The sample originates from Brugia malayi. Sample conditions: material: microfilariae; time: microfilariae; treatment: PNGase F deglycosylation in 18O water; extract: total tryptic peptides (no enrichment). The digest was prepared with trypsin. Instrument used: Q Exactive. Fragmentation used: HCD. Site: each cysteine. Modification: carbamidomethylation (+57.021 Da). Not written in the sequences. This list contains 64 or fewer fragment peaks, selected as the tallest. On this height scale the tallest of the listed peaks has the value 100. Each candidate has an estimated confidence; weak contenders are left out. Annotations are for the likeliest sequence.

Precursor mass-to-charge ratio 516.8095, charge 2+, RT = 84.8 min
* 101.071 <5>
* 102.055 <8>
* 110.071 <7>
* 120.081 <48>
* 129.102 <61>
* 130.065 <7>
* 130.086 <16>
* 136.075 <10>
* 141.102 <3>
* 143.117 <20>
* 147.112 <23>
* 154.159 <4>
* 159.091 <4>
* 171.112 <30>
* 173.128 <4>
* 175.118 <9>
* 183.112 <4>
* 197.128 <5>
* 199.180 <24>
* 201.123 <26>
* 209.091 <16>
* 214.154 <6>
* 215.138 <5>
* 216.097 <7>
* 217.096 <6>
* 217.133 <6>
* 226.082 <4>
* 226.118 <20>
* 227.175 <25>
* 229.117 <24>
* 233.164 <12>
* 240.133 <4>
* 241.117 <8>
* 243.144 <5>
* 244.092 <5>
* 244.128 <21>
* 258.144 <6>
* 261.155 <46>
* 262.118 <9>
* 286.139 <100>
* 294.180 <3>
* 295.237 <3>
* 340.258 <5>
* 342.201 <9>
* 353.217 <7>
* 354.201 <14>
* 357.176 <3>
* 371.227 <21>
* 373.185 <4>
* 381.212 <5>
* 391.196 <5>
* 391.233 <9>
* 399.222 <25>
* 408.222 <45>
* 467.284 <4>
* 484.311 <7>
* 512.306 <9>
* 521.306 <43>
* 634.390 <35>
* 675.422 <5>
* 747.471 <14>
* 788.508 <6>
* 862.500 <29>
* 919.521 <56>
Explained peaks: 286.139: b3, 129.102: y1-H2O, 919.521: y8, 120.081: imm(F), 261.155: y2, 408.222: y3, 521.306: y4, 634.390: y5, 171.112: b2, 862.500: y7, 201.123: internal DL-CO, 399.222: b4, 227.175: internal LL, 229.117: internal DL, 199.180: internal LL-CO, 147.112: y1, 371.227: a4, 244.128: y2-NH3, 143.117: a2, 130.086: y1-NH3, 747.471: y6, 342.201: internal DLL, 262.118: internal FN, 512.306: b5, 484.311: a5, 258.144: a3, 340.258: internal LLL, 391.196: y3-NH3, 381.212: b4-H2O, 243.144: y2-H2O
Sequence: LGDLLLFNK
ID confidence: confident, 99%
Modified residues: none
Error: +2.8 ppm
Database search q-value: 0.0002
Protein match: BMA-RPN-3 (bma-rpn-3, A0A0J9Y767)
Measured neutral mass: 1031.604 Da
Order not fixed by the main ion series: none